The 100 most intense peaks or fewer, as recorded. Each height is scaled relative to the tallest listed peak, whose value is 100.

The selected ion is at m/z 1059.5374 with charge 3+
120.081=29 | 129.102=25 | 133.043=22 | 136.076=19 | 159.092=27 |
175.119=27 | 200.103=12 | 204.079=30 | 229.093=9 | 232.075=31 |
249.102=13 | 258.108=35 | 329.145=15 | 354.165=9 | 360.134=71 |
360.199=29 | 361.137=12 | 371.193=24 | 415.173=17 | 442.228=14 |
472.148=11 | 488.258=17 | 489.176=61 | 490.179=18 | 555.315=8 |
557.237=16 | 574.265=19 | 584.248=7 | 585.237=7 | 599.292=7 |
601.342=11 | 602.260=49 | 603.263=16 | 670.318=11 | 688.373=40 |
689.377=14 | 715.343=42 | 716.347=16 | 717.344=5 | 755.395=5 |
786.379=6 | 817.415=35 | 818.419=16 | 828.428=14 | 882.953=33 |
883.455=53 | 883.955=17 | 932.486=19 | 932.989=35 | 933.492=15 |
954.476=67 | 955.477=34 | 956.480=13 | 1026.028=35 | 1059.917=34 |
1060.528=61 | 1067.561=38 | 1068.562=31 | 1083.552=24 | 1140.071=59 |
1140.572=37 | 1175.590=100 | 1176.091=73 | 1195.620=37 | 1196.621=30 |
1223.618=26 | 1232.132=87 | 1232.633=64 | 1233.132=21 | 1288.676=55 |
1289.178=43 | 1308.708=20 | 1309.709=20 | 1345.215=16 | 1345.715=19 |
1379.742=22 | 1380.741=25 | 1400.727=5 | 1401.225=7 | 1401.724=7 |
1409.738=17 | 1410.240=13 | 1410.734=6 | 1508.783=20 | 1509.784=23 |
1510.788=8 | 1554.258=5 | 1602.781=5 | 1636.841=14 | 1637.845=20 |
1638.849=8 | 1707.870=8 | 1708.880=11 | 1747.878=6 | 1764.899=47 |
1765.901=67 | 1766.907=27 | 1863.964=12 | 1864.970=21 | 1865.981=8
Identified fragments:
m/z 133.04: a1
m/z 159.09: immonium W
m/z 175.12: y1
m/z 200.10: internal AQ
m/z 204.08: a2
m/z 229.09: internal NN
m/z 232.08: b2
m/z 258.11: internal QE
m/z 329.15: internal AQE
m/z 360.13: b3
m/z 360.20: y3
m/z 361.14: b3 isotope
m/z 371.19: internal QEL
m/z 415.17: internal NNW
m/z 442.23: internal AQEL
m/z 472.15: b4-NH3
m/z 488.26: y4
m/z 489.18: b4
m/z 490.18: b4 isotope
m/z 574.27: a5
m/z 584.25: b5-H2O
m/z 585.24: b5-NH3
m/z 601.34: y5
m/z 602.26: b5
m/z 603.26: b5 isotope
m/z 688.37: y6
m/z 689.38: y6 isotope
m/z 715.34: b6
m/z 716.35: b6 isotope
m/z 717.34: b6 2nd isotope
m/z 817.42: y7
m/z 818.42: y7 isotope
m/z 828.43: b7
m/z 882.95: y16 2+
m/z 883.46: y16 2+ isotope
m/z 883.96: y16 2+ 2nd isotope
m/z 932.49: y17 2+
m/z 932.99: y17 2+ isotope
m/z 933.49: y17 2+ 2nd isotope
m/z 954.48: y8
m/z 955.48: y8 isotope
m/z 956.48: y8 2nd isotope
m/z 1067.56: y9
m/z 1068.56: y9 isotope
m/z 1195.62: y10
m/z 1196.62: y10 isotope
m/z 1308.71: y11
m/z 1309.71: y11 isotope
m/z 1379.74: y12
m/z 1380.74: y12 isotope
m/z 1400.73: y25-NH3 2+
m/z 1401.23: y25-NH3 2+ isotope
m/z 1401.72: y25-NH3 2+ 2nd isotope
m/z 1508.78: y13
m/z 1509.78: y13 isotope
m/z 1510.79: y13 2nd isotope
m/z 1636.84: y14
m/z 1637.85: y14 isotope
m/z 1638.85: y14 2nd isotope
m/z 1707.87: y15
m/z 1708.88: y15 isotope
m/z 1747.88: y16-NH3
m/z 1764.90: y16
m/z 1765.90: y16 isotope
m/z 1766.91: y16 2nd isotope
m/z 1863.96: y17
m/z 1864.97: y17 isotope
m/z 1865.98: y17 2nd isotope
Potential peptides:
- C[Carbamidomethyl]AQELLLANNWVGAQEALQLHESLQGQR - 99%
Formula: C136H218N42O44S | Theoretical neutral mass: 3175.5833 Da | Precursor mass error: +2.2 ppm | Backbone bonds with an ion: 22 of 27 | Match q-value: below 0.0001 | Measured neutral mass: 3175.590 Da

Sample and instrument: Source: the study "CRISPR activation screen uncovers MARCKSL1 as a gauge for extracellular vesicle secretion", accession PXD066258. This sample is of Homo sapiens origin. Peptides were generated by digestion with trypsin. MS/MS fragmentation: HCD.